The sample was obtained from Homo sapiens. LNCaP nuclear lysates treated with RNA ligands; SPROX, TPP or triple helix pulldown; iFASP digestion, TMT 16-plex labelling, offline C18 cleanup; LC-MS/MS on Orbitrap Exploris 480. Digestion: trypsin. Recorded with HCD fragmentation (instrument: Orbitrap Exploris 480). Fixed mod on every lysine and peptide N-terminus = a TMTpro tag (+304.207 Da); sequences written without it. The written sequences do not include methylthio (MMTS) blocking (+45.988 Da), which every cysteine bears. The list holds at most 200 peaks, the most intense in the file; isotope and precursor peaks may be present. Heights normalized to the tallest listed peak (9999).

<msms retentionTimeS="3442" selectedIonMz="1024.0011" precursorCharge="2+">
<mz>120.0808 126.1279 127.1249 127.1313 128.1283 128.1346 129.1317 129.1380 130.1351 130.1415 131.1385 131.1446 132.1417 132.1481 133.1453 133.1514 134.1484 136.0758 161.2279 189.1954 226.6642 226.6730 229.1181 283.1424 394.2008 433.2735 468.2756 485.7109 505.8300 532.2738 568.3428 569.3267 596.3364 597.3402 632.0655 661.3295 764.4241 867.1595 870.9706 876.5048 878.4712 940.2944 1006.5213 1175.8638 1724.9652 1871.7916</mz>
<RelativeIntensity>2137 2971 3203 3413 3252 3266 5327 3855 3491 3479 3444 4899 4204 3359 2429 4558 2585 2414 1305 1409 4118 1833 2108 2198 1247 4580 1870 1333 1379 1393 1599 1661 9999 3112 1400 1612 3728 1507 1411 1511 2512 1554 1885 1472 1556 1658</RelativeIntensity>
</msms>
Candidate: QYPANQGQEVEYFVA - 0.85; something unlisted - 0.15
Chemical formula: C87[13C]7H136N20[15N]2O29
Monoisotopic mass: 2046.0019 Da
Error: -7.0 ppm
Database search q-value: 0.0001
Protein match: Pleiotropic regulator 1 (PLRG1, O43660)
Residues: 81-95
Organism: Homo sapiens
Precursor neutral mass: 2045.988 Da
Peptide ends: one end was not made by the enzyme
Fragment ions:
* 433.2735 = b1 +Q
* 596.3364 = b2 +Y
* 764.4241 = b4 +PA
* 878.4712 = b5 +N
* 1006.5213 = b6 +Q
* 568.3428 = a2
* 229.1181 = EV internal
* 283.1424 = PAN internal
* 120.0808 = F immonium
* 136.0758 = Y immonium
* 126.1279 = reporter
* 127.1249 = reporter
* 127.1313 = reporter
* 128.1283 = reporter
* 128.1346 = reporter
* 129.1317 = reporter
* 129.1380 = reporter
* 130.1351 = reporter
* 130.1415 = reporter
* 131.1385 = reporter
* 131.1446 = reporter
* 132.1417 = reporter
* 132.1481 = reporter
* 133.1453 = reporter
* 133.1514 = reporter
* 134.1484 = reporter
* 597.3402 = b2 isotope